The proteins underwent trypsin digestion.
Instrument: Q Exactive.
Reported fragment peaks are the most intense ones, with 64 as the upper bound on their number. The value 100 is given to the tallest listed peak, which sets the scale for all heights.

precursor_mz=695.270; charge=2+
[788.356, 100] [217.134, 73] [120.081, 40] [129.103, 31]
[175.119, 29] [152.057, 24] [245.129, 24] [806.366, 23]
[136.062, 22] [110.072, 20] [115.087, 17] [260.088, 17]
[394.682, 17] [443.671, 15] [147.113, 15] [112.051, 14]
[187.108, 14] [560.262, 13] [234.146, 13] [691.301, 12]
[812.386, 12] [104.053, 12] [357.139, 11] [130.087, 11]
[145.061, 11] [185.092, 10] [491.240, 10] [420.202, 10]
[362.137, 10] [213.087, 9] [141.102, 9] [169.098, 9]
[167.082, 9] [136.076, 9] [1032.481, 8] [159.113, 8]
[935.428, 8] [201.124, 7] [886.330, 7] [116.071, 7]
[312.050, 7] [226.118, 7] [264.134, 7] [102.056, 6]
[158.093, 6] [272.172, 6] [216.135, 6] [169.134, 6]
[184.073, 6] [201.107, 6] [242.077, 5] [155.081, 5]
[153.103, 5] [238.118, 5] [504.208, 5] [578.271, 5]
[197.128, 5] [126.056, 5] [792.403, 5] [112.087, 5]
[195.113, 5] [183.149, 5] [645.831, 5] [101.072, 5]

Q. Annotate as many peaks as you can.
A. 175.12: y1 | 420.20: y4 | 491.24: y5 | 886.33: y8 | 443.67: y8(2+) | 145.06: b2 | 260.09: b3 | 357.14: b4 | 504.21: b5 | 158.09: y1-NH3 | 560.26: y6-H3PO4 | 691.30: y7-H3PO4 | 788.36: y8-H3PO4 | 394.68: y8-H3PO4(2+) | 935.43: y9-H3PO4 | 1032.48: y10-H3PO4 | 242.08: b3-H2O | 104.05: imm(M) | 112.09: imm(R-NH3) | 120.08: imm(F)

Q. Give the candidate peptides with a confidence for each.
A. SGDPFPMS[Phospho]AGGMR
Match probability: 0.99